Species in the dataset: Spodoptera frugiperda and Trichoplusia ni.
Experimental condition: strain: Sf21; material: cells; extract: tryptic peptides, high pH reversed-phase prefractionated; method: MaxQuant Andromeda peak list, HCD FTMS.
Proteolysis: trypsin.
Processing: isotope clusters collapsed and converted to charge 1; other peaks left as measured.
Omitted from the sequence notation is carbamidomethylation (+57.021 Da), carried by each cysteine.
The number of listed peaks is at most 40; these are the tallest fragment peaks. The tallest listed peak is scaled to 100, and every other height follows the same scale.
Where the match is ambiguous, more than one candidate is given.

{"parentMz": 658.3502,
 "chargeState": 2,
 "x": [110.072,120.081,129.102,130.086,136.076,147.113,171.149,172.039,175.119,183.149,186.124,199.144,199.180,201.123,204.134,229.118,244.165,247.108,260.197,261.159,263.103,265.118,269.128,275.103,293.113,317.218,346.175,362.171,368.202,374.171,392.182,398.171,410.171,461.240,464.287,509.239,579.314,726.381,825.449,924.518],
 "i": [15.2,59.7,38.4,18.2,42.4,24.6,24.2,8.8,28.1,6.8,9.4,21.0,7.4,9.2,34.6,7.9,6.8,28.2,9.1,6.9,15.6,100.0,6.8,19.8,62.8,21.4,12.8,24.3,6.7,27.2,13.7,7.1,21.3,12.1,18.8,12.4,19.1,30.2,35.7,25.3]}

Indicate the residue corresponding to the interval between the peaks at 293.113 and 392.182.
Difference 99.069, in line with valine (V) (residue mass 99.068).

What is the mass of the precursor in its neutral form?
1314.686 Da, where the mass equals 2 times (m/z − 1.00728).

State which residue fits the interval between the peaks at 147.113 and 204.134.
The separation is 57.021, consistent with glycine (G) at residue mass 57.021.

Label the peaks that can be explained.
y1 +K (147.113), y2 +G (204.134), y3 +L (317.218), y4 +F (464.287), y5 +D (579.314), y6 +F (726.381), y7 +V (825.449), y8 +V (924.518), b2 +EY (293.113), b3 +V (392.182), y1-H2O (129.102), y1-NH3 (130.086), y2-H2O (186.124), b2-H2O (275.103), b3-H2O (374.171), a2 (265.118), internal VV-CO (171.149), internal VV (199.144), internal FL (261.159), internal FD (263.103), internal VFD (362.171), internal FDF (410.171), internal VVFD (461.240), internal VFDF (509.239), immonium F (120.081), immonium Y (136.076)

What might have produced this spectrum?
EYVVVFDFLGK [confident]

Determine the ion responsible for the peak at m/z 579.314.
That's y5 at m/z 579.314, in other words the last 5 residues (DFLGK), charge 1+.